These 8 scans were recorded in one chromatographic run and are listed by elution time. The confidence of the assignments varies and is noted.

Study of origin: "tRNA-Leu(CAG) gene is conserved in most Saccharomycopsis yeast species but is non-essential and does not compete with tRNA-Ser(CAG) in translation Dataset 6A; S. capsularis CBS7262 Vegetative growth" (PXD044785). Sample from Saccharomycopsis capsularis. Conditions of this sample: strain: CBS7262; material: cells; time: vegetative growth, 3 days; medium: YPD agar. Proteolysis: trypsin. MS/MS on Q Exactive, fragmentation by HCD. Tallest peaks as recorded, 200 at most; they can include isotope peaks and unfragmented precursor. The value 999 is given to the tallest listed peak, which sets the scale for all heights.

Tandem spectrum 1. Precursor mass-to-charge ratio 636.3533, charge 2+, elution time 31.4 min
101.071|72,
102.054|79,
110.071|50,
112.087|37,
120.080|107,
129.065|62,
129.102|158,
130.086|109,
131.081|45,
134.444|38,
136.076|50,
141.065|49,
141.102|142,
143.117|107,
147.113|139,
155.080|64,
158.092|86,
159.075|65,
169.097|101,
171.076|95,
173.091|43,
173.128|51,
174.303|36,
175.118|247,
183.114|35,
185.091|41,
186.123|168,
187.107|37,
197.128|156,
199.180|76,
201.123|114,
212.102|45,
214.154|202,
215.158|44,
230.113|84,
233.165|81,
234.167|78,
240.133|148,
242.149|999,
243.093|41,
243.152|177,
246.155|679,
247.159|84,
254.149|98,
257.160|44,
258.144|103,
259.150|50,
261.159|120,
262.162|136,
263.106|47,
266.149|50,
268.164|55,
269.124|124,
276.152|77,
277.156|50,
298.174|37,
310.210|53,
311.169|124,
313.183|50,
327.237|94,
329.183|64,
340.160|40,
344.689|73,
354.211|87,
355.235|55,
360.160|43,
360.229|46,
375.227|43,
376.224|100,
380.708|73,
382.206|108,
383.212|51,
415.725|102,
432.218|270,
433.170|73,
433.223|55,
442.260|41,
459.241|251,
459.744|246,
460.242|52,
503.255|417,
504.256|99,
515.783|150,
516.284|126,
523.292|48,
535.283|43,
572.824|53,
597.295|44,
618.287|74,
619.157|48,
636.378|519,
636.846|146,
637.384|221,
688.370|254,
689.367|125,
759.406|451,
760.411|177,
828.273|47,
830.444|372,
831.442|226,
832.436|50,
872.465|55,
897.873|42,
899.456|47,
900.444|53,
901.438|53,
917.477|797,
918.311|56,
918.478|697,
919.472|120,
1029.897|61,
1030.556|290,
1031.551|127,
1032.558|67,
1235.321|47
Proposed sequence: AGIISAAK[+57.0215]AGEAR, likely
Assignments:
m/z 175.118: y1 +R
m/z 246.155: y2 +A
m/z 432.218: y4 +GE
m/z 503.255: y5 +A
m/z 688.370: y6 +K[+57.0215]
m/z 344.689: y6 2+
m/z 759.406: y7 +A
m/z 830.444: y8 +A
m/z 415.725: y8 2+
m/z 917.477: y9 +S
m/z 459.241: y9 2+
m/z 1030.556: y10 +I
m/z 515.783: y10 2+
m/z 129.065: b2 +AG
m/z 242.149: b3 +I
m/z 355.235: b4 +I
m/z 442.260: b5 +S
m/z 158.092: y1-NH3
m/z 899.456: y9-H2O
m/z 900.444: y9-NH3
m/z 376.224: b8-H2O 2+
m/z 101.071: a2
m/z 214.154: a3
m/z 327.237: a4
m/z 131.081: internal-SA-CO
m/z 141.065: internal-SA-H2O
m/z 159.075: internal-SA
m/z 173.128: internal-IS-CO
m/z 183.114: internal-IS-H2O
m/z 201.123: internal-IS
m/z 212.102: internal-SAA-H2O
m/z 230.113: internal-SAA
m/z 257.160: internal-AK[+57.0215]
m/z 102.054: Imm-E
m/z 112.087: Imm-R-NH3
m/z 215.158: a3 M+1
m/z 243.152: b3 M+1
m/z 247.159: y2 M+1
m/z 433.223: y4 M+1
m/z 459.744: y9 2+ M+1
m/z 460.242: y9 2+ M+2
m/z 504.256: y5 M+1
m/z 516.284: y10 2+ M+1
m/z 760.411: y7 M+1
m/z 831.442: y8 M+1
m/z 918.478: y9 M+1
m/z 1031.551: y10 M+1
m/z 1032.558: y10 M+2

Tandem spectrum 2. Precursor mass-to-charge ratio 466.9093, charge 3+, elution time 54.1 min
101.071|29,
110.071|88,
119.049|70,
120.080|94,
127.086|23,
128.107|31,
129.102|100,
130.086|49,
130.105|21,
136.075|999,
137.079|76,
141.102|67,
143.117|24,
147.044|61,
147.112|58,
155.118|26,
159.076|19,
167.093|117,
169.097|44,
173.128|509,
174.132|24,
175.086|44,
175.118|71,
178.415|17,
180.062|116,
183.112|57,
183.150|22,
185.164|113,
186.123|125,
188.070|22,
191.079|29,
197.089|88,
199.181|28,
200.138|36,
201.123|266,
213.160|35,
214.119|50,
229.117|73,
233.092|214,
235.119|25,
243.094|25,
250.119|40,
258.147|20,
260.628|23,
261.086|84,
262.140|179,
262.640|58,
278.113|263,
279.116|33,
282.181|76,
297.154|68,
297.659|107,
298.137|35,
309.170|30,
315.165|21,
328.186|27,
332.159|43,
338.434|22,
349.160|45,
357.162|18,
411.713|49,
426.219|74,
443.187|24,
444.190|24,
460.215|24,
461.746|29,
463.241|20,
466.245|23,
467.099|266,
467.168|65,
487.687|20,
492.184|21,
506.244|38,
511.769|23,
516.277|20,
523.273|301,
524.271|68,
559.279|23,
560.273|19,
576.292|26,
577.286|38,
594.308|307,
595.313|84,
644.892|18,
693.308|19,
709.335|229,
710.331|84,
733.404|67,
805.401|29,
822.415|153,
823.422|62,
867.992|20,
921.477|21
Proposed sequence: YNVTVIDAPGH[+57.0215]R, likely
Assignments:
m/z 175.118: y1 +R
m/z 426.219: y3 +GH[+57.0215]
m/z 523.273: y4 +P
m/z 262.140: y4 2+
m/z 594.308: y5 +A
m/z 297.659: y5 2+
m/z 709.335: y6 +D
m/z 822.415: y7 +I
m/z 411.713: y7 2+
m/z 921.477: y8 +V
m/z 511.769: y9 2+ +T
m/z 278.113: b2 +YN
m/z 805.401: b7
m/z 506.244: y4-NH3
m/z 577.286: y5-NH3
m/z 261.086: b2-NH3
m/z 460.215: b4-H2O
m/z 559.279: b5-H2O
m/z 560.273: b5-NH3
m/z 250.119: a2
m/z 141.102: internal-AP-CO
m/z 169.097: internal-AP
m/z 173.128: internal-VT-CO
m/z 183.112: internal-VT-H2O
m/z 185.164: internal-VI-CO
m/z 186.123: internal-NV-CO
m/z 201.123: internal-VT
m/z 213.160: internal-VI
m/z 214.119: internal-NV
m/z 229.117: internal-ID
m/z 297.154: internal-NVT-H2O
m/z 315.165: internal-NVT
m/z 328.186: internal-VID
m/z 349.160: internal-PGH[+57.0215]
m/z 110.071: Imm-H
m/z 136.075: Imm-Y
m/z 137.079: Imm-Y M+1
m/z 174.132: internal-VT-CO M+1
m/z 262.640: y4 2+ M+1
m/z 279.116: b2 M+1
m/z 524.271: y4 M+1
m/z 595.313: y5 M+1
m/z 823.422: y7 M+1

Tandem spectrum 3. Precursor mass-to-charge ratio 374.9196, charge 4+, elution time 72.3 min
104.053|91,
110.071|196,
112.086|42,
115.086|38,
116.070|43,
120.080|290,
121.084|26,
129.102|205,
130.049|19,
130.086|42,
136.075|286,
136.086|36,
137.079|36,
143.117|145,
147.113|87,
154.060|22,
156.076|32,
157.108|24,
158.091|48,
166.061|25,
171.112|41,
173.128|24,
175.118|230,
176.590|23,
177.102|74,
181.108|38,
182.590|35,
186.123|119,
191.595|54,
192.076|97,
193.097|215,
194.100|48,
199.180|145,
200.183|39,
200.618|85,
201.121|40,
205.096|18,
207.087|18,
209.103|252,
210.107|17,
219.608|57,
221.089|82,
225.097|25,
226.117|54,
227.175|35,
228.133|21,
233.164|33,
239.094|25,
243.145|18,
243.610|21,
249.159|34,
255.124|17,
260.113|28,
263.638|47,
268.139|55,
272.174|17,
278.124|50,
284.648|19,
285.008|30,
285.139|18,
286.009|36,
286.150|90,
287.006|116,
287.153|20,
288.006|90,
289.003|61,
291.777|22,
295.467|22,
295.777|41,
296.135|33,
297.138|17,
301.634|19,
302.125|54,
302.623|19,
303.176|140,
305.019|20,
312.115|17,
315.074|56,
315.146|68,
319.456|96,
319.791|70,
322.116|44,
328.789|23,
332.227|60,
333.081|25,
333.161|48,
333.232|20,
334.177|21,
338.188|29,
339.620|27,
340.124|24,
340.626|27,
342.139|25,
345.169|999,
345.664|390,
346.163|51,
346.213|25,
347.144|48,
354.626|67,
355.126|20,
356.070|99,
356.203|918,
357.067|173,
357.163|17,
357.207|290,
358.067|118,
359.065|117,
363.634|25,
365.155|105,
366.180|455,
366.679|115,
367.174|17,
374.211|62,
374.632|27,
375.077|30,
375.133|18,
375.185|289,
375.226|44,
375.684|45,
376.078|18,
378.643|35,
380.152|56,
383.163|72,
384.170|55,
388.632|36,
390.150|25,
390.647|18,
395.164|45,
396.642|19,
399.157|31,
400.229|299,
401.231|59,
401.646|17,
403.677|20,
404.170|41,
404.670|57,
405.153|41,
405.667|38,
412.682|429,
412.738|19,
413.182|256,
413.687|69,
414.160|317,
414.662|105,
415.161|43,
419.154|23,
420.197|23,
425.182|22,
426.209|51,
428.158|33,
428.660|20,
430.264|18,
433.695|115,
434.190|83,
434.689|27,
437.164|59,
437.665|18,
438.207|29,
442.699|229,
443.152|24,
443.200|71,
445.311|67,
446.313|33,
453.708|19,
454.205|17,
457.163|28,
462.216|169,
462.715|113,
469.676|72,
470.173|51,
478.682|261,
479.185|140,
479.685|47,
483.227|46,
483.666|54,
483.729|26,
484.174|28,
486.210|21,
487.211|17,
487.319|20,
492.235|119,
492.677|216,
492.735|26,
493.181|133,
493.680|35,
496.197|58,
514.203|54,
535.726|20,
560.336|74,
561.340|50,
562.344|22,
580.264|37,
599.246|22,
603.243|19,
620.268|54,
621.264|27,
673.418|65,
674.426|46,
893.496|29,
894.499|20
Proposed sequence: none found

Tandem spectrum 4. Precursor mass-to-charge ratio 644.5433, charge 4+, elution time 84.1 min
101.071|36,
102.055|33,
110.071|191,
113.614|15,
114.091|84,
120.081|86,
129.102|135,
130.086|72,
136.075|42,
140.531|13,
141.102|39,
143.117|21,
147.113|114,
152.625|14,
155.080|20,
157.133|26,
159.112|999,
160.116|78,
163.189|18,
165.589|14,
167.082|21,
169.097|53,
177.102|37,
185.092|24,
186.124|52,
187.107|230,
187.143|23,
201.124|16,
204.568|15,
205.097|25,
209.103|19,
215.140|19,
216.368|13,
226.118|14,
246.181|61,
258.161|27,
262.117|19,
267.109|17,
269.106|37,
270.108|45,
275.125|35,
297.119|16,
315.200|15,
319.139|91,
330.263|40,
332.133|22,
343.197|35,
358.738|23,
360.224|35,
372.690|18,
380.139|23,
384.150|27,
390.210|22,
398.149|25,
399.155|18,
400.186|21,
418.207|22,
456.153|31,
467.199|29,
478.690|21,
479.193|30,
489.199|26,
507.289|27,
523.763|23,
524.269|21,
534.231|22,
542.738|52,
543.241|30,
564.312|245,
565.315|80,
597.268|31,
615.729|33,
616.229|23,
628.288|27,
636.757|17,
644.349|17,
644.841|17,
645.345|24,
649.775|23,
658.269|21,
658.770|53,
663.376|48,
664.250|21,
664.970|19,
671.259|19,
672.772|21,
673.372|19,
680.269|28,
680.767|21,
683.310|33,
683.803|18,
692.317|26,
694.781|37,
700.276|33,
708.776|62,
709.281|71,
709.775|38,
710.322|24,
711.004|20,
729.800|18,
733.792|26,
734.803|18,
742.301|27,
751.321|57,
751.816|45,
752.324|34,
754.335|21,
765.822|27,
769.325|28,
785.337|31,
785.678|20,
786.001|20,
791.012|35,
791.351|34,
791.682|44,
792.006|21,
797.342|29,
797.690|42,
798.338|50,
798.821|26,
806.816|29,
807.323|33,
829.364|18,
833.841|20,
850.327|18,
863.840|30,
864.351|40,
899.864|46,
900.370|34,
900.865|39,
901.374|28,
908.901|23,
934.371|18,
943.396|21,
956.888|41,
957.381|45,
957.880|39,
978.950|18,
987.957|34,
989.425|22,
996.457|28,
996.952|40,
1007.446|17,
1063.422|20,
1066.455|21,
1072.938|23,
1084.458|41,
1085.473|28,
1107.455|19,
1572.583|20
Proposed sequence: SVEMHHETLEQGLPGDNVGFNVK and a calcium ion in place of two protons (+37.947 Da), position not fixed by the fragments, probable
Assignments:
m/z 147.113: y1 +K
m/z 246.181: y2 +V
m/z 360.224: y3 +N
m/z 507.289: y4 +F
m/z 564.312: y5 +G
m/z 663.376: y6 +V
m/z 1084.458: y10
m/z 542.738: y10 2+
m/z 996.457: y18 2+
m/z 710.322: y19 3+ +H
m/z 187.107: b2 +SV
m/z 597.268: b10 2+
m/z 899.864: b16 2+
m/z 956.888: b17 2+ +N
m/z 129.102: y1-H2O
m/z 130.086: y1-NH3
m/z 343.197: y3-NH3
m/z 1066.455: y10-H2O
m/z 534.231: y10-NH3 2+
m/z 683.310: y13-NH3 2+
m/z 987.957: y18-NH3 2+
m/z 169.097: b2-H2O
m/z 467.199: b8-H2O 2+
m/z 159.112: a2
m/z 155.080: internal-PG
m/z 177.102: internal-GF-CO
m/z 187.143: internal-TL-CO
m/z 205.097: internal-GF
m/z 215.140: internal-TL
m/z 262.117: internal-FN
m/z 267.109: internal-HE
m/z 269.106: internal-MH
m/z 275.125: internal-HH
m/z 319.139: internal-GFN
m/z 380.139: internal-EMH-H2O
m/z 398.149: internal-EMH
m/z 418.207: internal-NVGF
m/z 101.071: Imm-Q
m/z 102.055: Imm-E
m/z 110.071: Imm-H
m/z 120.081: Imm-F
m/z 160.116: a2 M+1
m/z 543.241: y10 2+ M+1
m/z 565.315: y5 M+1
m/z 900.370: b16 2+ M+1
m/z 900.865: b16 2+ M+2
m/z 901.374: b16 2+ M+3
m/z 957.381: b17 2+ M+1
m/z 957.880: b17 2+ M+2
m/z 996.952: y18 2+ M+1

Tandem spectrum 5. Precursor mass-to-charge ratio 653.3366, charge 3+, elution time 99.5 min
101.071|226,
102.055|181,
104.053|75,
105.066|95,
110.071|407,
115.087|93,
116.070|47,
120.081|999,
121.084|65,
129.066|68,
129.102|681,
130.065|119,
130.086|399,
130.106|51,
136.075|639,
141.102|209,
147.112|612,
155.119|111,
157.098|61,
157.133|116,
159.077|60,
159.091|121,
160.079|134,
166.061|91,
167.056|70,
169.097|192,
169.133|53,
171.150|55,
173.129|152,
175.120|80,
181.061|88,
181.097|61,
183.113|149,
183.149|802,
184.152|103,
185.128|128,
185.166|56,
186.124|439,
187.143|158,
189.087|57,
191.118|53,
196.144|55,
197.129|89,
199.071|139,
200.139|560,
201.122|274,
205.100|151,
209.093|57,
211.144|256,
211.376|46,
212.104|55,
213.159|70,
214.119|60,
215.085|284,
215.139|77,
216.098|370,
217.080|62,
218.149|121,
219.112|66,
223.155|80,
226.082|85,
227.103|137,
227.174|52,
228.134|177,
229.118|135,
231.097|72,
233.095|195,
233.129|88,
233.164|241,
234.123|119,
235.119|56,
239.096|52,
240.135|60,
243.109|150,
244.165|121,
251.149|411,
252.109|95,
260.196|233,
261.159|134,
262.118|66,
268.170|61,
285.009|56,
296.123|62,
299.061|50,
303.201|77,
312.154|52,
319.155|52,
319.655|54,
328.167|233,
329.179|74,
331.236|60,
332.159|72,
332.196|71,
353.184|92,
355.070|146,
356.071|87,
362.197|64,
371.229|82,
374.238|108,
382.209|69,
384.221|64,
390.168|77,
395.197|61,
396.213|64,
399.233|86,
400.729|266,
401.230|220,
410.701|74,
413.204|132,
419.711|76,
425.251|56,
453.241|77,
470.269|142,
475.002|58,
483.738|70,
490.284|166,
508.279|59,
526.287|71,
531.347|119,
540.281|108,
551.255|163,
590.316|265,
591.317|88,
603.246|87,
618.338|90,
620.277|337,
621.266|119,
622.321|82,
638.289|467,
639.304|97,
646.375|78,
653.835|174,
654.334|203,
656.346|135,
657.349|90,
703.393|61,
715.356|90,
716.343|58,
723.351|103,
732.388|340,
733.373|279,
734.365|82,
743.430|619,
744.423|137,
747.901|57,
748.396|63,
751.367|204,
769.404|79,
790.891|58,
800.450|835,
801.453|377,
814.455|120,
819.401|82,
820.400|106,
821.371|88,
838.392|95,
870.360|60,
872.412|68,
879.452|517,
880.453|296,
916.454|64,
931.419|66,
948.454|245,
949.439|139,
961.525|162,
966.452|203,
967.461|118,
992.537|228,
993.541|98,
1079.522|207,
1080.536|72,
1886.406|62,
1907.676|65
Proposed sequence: LHNGESISQLFNANNGIK picked at isotope +2, likely; else LHNGESISQLFNANN[+0.9840]GIK picked at isotope +1, unlikely
From protein: Ribose-phosphate pyrophosphokinase 1 (DASC09_019380, A0AAV5QIL3)
Assignments, taking the likeliest candidate:
m/z 147.112: y1 +K
m/z 260.196: y2 +I
m/z 251.149: b2 +LH
m/z 551.255: b5 +NGE
m/z 638.289: b6 +S
m/z 751.367: b7 +I
m/z 838.392: b8 +S
m/z 419.711: b8 2+
m/z 966.452: b9 +Q
m/z 483.738: b9 2+
m/z 540.281: b10 2+ +L
m/z 820.400: b15 2+
m/z 129.102: y1-H2O
m/z 130.086: y1-NH3
m/z 620.277: b6-H2O
m/z 621.266: b6-NH3
m/z 733.373: b7-H2O
m/z 821.371: b8-NH3
m/z 410.701: b8-H2O 2+
m/z 948.454: b9-H2O
m/z 949.439: b9-NH3
m/z 223.155: a2
m/z 329.179: internal-ISQ
m/z 101.071: Imm-Q
m/z 102.055: Imm-E
m/z 110.071: Imm-H
m/z 120.081: Imm-F
m/z 121.084: Imm-F M+1
m/z 130.106: y1-H2O M+1
m/z 967.461: b9 M+1

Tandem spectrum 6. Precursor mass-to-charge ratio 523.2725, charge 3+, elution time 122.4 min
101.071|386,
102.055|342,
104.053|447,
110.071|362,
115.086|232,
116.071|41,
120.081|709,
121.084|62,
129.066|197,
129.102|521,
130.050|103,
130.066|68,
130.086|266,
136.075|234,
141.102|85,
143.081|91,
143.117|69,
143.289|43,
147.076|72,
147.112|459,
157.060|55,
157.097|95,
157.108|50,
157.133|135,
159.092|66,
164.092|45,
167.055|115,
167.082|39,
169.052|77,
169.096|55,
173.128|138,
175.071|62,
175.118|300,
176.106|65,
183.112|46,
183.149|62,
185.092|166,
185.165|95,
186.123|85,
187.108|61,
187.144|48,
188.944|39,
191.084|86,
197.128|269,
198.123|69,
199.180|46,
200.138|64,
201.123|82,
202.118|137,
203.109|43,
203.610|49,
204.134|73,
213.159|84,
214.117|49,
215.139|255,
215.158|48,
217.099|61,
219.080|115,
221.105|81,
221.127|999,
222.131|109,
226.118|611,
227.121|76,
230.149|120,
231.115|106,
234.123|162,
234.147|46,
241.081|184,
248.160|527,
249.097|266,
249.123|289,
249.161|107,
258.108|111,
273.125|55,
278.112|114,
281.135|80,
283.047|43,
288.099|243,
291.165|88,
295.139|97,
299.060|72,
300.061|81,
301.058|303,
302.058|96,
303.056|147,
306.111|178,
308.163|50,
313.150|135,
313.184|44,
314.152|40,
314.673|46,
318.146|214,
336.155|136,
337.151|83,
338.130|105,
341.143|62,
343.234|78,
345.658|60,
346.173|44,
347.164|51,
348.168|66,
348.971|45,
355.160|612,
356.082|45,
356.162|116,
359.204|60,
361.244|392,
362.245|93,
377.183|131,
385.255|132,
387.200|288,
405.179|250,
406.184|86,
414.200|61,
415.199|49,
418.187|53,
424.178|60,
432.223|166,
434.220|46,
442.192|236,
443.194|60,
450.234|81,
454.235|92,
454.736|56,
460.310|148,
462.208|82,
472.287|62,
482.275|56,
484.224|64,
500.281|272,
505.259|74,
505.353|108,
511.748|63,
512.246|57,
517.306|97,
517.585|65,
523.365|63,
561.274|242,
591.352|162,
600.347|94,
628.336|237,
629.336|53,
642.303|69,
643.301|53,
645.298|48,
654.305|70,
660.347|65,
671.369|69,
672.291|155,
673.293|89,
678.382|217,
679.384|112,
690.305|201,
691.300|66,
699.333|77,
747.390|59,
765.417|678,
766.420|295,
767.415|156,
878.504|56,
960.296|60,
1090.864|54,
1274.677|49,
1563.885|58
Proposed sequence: unidentified

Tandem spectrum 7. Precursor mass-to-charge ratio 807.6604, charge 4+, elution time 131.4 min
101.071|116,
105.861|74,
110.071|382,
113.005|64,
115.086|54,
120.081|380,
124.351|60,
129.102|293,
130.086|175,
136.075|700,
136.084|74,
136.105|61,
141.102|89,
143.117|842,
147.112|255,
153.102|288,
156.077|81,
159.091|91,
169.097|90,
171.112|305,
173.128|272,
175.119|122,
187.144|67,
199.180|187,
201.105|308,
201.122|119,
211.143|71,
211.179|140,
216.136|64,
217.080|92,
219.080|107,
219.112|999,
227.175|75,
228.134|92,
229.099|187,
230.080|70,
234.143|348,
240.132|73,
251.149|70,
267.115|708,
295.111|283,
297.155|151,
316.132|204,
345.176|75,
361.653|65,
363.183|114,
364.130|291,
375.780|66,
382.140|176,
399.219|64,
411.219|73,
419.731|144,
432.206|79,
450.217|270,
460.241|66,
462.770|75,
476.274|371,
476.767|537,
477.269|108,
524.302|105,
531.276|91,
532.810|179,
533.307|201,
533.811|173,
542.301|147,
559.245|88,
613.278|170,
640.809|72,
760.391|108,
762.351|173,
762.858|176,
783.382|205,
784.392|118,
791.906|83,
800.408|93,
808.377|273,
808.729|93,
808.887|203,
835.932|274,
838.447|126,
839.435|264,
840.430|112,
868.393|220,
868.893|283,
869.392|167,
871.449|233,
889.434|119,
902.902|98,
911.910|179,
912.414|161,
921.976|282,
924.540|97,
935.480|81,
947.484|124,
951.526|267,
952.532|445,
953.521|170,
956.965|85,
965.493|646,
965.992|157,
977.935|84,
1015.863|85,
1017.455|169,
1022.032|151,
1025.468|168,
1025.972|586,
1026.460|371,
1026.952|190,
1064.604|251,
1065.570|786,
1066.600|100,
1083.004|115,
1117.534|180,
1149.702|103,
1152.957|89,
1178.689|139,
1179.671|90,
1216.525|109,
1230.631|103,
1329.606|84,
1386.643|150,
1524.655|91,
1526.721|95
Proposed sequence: GINTRPAQLLLPMSPN[+0.9840]HGLFGNDGLYSESK, probable
Molecular formula: C142H223N39O45S; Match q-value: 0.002; From protein: Fatty acid synthase subunit alpha (DASC09_027220, A0AAV5QKT0); Residues the ladder does not order: G1-I2, N3-R5, P6-Q8, P12-M13, P15-N16, F20-D23, G24-L25
Assignments:
m/z 147.112: y1 +K
m/z 234.143: y2 +S
m/z 363.183: y3 +E
m/z 450.217: y4 +S
m/z 613.278: y5 +Y
m/z 783.382: y7 +GL
m/z 1216.525: y11
m/z 1329.606: y12 +L
m/z 1386.643: y13 +G
m/z 762.351: y14 2+ +H
m/z 868.393: y16 2+ +PN[+0.9840]
m/z 911.910: y17 2+ +S
m/z 1025.972: y19 2+ +PM
m/z 171.112: b2 +GI
m/z 542.301: b5 +NTR
m/z 838.447: b8 +PAQ
m/z 419.731: b8 2+
m/z 951.526: b9 +L
m/z 476.274: b9 2+
m/z 1064.604: b10 +L
m/z 532.810: b10 2+
m/z 129.102: y1-H2O
m/z 130.086: y1-NH3
m/z 216.136: y2-H2O
m/z 345.176: y3-H2O
m/z 432.206: y4-H2O
m/z 902.902: y17-H2O 2+
m/z 1017.455: y19-NH3 2+
m/z 153.102: b2-H2O
m/z 411.219: b8-NH3 2+
m/z 524.302: b10-NH3 2+
m/z 143.117: a2
m/z 297.155: internal-PAQ
m/z 316.132: internal-PMS
m/z 101.071: Imm-Q
m/z 110.071: Imm-H
m/z 120.081: Imm-F
m/z 136.075: Imm-Y
m/z 762.858: y14 2+ M+1
m/z 784.392: y7 M+1
m/z 868.893: y16 2+ M+1
m/z 869.392: y16 2+ M+2
m/z 912.414: y17 2+ M+1

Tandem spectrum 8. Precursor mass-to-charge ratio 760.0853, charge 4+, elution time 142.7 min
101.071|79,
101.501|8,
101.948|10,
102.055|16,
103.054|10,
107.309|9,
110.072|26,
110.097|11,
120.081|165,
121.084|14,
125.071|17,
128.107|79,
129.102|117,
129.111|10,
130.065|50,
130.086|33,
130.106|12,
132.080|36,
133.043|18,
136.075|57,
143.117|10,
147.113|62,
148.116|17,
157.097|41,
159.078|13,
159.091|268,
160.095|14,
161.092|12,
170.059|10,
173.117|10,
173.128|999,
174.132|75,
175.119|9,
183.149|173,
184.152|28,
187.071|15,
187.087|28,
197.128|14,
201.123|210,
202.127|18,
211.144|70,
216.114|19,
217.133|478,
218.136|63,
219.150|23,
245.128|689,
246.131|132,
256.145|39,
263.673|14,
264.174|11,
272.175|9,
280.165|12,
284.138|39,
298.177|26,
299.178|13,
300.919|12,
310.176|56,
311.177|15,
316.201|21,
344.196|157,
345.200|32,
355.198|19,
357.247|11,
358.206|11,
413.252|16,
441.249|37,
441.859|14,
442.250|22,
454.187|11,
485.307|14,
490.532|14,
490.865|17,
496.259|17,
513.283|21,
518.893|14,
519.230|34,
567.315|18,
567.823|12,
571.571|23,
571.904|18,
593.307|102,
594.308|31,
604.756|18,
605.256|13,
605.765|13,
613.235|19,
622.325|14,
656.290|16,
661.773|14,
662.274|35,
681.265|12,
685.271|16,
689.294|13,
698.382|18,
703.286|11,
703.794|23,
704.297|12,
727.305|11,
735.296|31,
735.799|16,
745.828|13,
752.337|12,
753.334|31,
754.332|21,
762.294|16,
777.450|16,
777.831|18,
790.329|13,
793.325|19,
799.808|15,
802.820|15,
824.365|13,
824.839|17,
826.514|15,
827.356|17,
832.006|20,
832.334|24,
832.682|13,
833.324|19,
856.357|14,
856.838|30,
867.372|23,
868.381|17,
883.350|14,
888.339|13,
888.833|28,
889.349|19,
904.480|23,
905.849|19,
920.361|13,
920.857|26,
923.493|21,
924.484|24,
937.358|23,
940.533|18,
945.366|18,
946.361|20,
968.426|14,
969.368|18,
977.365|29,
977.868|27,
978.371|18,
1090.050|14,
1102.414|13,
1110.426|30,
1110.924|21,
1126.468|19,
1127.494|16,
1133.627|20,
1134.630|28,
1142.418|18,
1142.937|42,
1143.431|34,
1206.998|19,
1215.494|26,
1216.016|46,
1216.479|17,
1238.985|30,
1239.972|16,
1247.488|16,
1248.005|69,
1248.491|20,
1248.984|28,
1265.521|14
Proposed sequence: TVPFVPISGWNGDNM[+15.9949]IEASTNC[+57.0215]PWYK plus a calcium ion in place of two protons (+37.947 Da), site not determined, unlikely; else TVPFVP[+15.9949]ISGWNGDNMIEASTNC[+57.0215]PWYK with a calcium ion in place of two protons (+37.947 Da); the site is not settled, unlikely; else TVPFVPISGW[+15.9949]NGDNMIEASTNC[+57.0215]PWYK and a calcium ion in place of two protons (+37.947 Da), position not fixed by the fragments, unlikely
Assignments, taking the likeliest candidate:
m/z 147.113: y1 +K
m/z 310.176: y2 +Y
m/z 496.259: y3 +W
m/z 593.307: y4 +P
m/z 753.334: y5 +C[+57.0215]
m/z 867.372: y6 +N
m/z 968.426: y7 +T
m/z 703.794: y11 2+
m/z 920.361: y15 2+
m/z 977.365: y16 2+ +N
m/z 1142.418: y19 2+ +SGW
m/z 1247.488: y21 2+ +PI
m/z 201.123: b2 +TV
m/z 298.177: b3 +P
m/z 129.102: y1-H2O
m/z 130.086: y1-NH3
m/z 519.230: y8-H2O 2+
m/z 1238.985: y21-NH3 2+
m/z 280.165: b3-H2O
m/z 173.128: a2
m/z 344.196: internal-VPF
m/z 355.198: internal-PISG
m/z 441.249: internal-PFVP
m/z 120.081: Imm-F
m/z 133.043: Imm-C(cam)
m/z 136.075: Imm-Y
m/z 159.091: Imm-W
m/z 121.084: Imm-F M+1
m/z 148.116: y1 M+1
m/z 160.095: Imm-W M+1
m/z 174.132: a2 M+1
m/z 202.127: b2 M+1
m/z 311.177: y2 M+1
m/z 345.200: internal-VPF M+1
m/z 442.250: internal-PFVP M+1
m/z 594.308: y4 M+1
m/z 704.297: y11 2+ M+1
m/z 754.332: y5 M+1
m/z 868.381: y6 M+1
m/z 920.857: y15 2+ M+1
m/z 977.868: y16 2+ M+1
m/z 978.371: y16 2+ M+2